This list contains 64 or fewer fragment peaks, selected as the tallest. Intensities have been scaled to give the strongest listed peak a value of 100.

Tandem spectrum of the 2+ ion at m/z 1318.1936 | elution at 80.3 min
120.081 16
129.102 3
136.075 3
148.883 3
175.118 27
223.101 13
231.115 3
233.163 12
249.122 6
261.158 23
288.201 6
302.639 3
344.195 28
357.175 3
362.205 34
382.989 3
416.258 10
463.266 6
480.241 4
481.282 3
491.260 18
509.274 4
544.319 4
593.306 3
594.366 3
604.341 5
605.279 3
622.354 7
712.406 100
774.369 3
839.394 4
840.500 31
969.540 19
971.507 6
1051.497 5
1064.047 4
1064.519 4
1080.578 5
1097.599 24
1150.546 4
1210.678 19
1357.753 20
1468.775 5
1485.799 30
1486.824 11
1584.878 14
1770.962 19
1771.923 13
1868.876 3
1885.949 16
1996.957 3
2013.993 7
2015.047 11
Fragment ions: imm(F) (120.081), y1 (175.118), a2 (233.163), int(TF) (249.122), b2 (261.158), y2 (288.201), b3-18 (344.195), int(LQD) (357.175), b3 (362.205), y3 (416.258), b4-18 (491.260), b4 (509.274), y4 (544.319), b5-18 (604.341), b5 (622.354), y6 (712.406), y7 (840.500), y8 (969.540), b9 (1051.497), y18^2 (1064.047), y9-17 (1080.578), y9 (1097.599), y10 (1210.678), y11 (1357.753), y12-17 (1468.775), y12 (1485.799), y13 (1584.878), y15 (1770.962), y16 (1885.949)
Proposed sequence: FLTFLQDGEVQFLQEKPAQQLR
Certainty: 99%
PTMs: none
Calculated monoisotopic mass: 2634.3806 Da
Precursor error: -3.0 ppm
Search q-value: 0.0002
Observed mass: 2634.373 Da
Stretches of unproven order: F1-L2, G8-E9, P17-A18

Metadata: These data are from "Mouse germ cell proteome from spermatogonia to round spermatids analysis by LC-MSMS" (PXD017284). This sample is of Mus musculus origin. Sample conditions: material: male germ cells; fraction: fraction 4. The sample was digested using trypsin. These are HCD spectra acquired on Q Exactive HF.